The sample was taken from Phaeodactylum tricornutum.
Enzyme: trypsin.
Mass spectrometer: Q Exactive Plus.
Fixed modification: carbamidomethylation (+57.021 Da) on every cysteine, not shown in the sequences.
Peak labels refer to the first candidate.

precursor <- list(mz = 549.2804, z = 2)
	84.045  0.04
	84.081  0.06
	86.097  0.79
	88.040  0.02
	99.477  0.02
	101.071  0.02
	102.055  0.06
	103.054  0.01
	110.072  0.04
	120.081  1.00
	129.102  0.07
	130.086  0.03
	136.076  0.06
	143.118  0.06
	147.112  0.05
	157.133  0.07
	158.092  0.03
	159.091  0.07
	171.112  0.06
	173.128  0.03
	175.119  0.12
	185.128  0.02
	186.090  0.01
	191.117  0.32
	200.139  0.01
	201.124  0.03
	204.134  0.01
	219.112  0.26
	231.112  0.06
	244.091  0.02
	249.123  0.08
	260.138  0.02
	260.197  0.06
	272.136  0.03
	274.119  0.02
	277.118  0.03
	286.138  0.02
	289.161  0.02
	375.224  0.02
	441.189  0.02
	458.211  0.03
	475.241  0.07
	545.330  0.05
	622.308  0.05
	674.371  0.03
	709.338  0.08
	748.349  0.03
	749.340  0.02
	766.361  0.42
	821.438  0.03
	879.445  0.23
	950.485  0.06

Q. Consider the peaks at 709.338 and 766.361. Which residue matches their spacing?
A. The step is 57.023; glycine (G) has residue mass 57.021 and matches it.

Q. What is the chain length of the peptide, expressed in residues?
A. It contains 9 residues.

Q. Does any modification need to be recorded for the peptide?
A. No modification to report.

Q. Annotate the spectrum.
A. 86.097 is imm. L/I | 120.081 is imm. F | 143.118 is internal IG-CO | 157.133 is internal AI-CO | 158.092 is y1-NH3 | 159.091 is imm. W | 171.112 is internal IG | 175.119 is y1 | 185.128 is internal AI | 191.117 is a2 | 219.112 is b2 | 272.136 is y2-NH3 | 289.161 is y2 | 458.211 is y3-NH3 | 475.241 is y3 | 622.308 is y4 | 709.338 is y5 | 748.349 is y6-H2O | 749.340 is y6-NH3 | 766.361 is y6 | 879.445 is y7 | 950.485 is y8

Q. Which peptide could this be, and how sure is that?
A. FAIGSFWNR - secure